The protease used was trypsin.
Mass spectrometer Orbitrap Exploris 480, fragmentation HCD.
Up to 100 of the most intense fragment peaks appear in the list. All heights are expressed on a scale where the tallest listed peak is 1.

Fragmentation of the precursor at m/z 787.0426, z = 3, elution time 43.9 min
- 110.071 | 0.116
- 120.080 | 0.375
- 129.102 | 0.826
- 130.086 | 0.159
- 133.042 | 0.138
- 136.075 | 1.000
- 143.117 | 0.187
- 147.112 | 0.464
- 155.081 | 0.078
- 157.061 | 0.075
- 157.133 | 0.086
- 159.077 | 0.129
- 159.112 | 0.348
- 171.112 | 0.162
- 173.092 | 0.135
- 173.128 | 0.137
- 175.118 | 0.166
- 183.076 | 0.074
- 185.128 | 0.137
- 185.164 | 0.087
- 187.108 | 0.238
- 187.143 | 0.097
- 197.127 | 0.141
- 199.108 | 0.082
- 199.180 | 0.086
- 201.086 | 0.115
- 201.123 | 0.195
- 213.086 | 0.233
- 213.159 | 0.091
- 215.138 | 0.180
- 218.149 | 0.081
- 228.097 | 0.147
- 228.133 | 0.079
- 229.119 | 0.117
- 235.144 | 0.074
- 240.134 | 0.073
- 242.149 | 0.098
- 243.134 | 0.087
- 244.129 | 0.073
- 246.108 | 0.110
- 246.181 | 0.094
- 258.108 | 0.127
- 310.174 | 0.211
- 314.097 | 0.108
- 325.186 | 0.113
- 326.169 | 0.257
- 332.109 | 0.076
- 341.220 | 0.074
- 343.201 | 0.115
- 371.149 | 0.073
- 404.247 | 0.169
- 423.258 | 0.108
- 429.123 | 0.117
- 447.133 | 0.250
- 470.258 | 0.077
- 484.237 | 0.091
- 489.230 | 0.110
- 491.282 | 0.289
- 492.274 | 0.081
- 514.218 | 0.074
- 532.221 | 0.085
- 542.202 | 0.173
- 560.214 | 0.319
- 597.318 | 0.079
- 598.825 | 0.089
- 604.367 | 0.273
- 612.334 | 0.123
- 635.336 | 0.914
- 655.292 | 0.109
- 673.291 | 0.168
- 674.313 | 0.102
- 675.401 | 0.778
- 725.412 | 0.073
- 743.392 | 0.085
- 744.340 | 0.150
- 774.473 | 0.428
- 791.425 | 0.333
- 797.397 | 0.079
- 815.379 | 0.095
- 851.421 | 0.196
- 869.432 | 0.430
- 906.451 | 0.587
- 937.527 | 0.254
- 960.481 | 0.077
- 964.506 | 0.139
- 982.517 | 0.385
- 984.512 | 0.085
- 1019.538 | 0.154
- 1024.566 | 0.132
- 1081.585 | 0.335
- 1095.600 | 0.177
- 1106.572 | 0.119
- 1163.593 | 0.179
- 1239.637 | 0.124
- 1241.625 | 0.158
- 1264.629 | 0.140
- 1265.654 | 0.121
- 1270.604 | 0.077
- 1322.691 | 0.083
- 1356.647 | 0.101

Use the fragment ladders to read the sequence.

For precursor m/z 787.0426 and charge 3+: neutral mass 2358.106 Da.

y series from the C-terminal end, starting value H2O + H+ (19.018):
y1 147.112: +128.094 = K
y2 246.181: +99.069 = V
y4 404.247: +158.066 = possibly A + S, or G + T (order not shown)
y5 491.282: +87.035 = S
y6 604.367: +113.085 = L/I
y7 675.401: +71.034 = A
y8 774.473: +99.072 = V
y9 937.527: +163.054 = Y
y10 1024.566: +87.039 = S
y11 1081.585: +57.019 = G
y12 1241.625: +160.040 = C(+57.02)
y13 1356.647: +115.022 = D
Spacing between the final y ion and MH+: 1002.47 = an unassigned stretch

b series read N-terminus first; origin at a proton (1.007):
b? 332.109: +331.102 = an unassigned stretch
b? 447.133: +115.024 = D
b? 560.214: +113.081 = L/I
b? 673.291: +113.077 = L/I
b? 744.340: +71.049 = A
b? 815.379: +71.039 = A

From b 815.379, y 1356.647 and the neutral mass: 188.09 = possibly S + T (order not shown)

The steps fix [331.102 Da]DLLAA[188.09 Da]DC(cam)GSYVALS[158.066 Da]VK, where a mass stands for residues that they leave open. L = Leu or Ile.

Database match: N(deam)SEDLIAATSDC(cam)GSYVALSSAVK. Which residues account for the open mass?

N(deam)SE accounts for the 331.102 gap (calc. 331.102).
TS accounts for the 188.09 gap (calc. 188.080).
SA accounts for the 158.066 gap (calc. 158.069).
Whole peptide: calculated 2358.090 Da, measured 2358.106.

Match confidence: 98%
Ion assignments:
147.112	y1
246.181	y2
159.112	y3^2
404.247	y4
491.282	y5
604.367	y6
675.401	y7
774.473	y8
937.527	y9
1024.566	y10
1081.585	y11
1241.625	y12
1356.647	y13
332.109	b3
447.133	b4
560.214	b5
673.291	b6
744.340	b7
815.379	b8
129.102	y1-H2O
130.086	y1-NH3
314.097	b3-H2O
429.123	b4-H2O
542.202	b5-H2O
655.292	b6-H2O
532.221	a5
228.097	internal SSA-H2O
244.129	internal AAT
246.108	internal SSA
133.042	C(cam) immonium
136.075	Y immonium